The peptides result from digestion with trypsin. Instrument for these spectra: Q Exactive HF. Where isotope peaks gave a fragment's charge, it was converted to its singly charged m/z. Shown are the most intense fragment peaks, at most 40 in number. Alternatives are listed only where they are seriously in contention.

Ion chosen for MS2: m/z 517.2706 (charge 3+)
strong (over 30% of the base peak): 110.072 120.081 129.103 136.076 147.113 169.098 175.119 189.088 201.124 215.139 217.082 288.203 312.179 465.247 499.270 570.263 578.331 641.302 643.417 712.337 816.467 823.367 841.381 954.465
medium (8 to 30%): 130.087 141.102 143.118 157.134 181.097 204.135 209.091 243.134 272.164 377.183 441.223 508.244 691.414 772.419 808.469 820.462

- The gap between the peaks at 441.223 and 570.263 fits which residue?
  For a gap of 129.040, the match is glutamate (E), with residue mass 129.043.

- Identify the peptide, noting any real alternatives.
  #1 QPVSAILEAAEEHR 99%

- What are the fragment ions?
  175.119 is y1 | 312.179 is y2 | 441.223 is y3 | 570.263 is y4 | 641.302 is y5 | 712.337 is y6 | 841.381 is y7 | 954.465 is y8 | 823.367 is y7-18 | 209.091 is b2-17 | 465.247 is b5-18 | 578.331 is b6-18 | 691.414 is b7-18 | 820.462 is b8-18 | 215.139 is internal LE-28 | 243.134 is internal LE | 110.072 is Imm-H

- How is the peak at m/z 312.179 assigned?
  Assignment for m/z 312.179: y2, i.e. the last 2 residues (HR), charge 1+.

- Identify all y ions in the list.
  y1, y2, y3, y4, y5, y6, y7 and y8.